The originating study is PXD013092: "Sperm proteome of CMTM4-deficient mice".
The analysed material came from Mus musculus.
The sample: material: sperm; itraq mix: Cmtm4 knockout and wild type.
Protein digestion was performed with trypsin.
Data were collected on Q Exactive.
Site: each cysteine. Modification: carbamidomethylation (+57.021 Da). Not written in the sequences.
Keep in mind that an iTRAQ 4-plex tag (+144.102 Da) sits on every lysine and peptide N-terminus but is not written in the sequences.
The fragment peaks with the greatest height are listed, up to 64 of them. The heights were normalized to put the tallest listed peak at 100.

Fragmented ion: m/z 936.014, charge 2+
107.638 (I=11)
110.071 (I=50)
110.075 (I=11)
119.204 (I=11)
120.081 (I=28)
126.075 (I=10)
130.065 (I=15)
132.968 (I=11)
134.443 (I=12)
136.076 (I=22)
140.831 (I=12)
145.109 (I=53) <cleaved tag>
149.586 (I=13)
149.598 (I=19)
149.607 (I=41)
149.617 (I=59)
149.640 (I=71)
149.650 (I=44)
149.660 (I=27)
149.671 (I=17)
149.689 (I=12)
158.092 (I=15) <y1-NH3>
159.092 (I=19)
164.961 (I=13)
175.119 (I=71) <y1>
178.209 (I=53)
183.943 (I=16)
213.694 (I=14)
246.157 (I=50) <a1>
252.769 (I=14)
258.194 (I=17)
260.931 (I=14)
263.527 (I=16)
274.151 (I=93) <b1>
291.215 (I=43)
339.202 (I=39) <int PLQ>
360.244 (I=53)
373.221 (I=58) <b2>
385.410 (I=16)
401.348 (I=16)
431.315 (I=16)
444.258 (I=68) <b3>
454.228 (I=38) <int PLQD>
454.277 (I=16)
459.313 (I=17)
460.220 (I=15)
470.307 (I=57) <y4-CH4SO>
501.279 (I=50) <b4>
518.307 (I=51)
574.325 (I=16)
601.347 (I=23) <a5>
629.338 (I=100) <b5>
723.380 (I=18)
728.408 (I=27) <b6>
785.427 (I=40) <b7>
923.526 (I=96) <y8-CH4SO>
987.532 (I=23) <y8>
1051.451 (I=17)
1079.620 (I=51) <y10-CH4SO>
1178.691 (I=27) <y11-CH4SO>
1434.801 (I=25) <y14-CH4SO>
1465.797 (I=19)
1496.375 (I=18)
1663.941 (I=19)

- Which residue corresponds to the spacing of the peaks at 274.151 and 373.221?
  The interval measures 99.070 and matches valine (V), residue mass 99.068.

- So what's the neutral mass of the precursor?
  1870.013 Da, where the mass equals 2 times (m/z − 1.00728).

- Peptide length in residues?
  It has 16 residues.

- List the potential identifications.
  1. EVAGQVGVPLQDLM[Oxidation]VR - 98%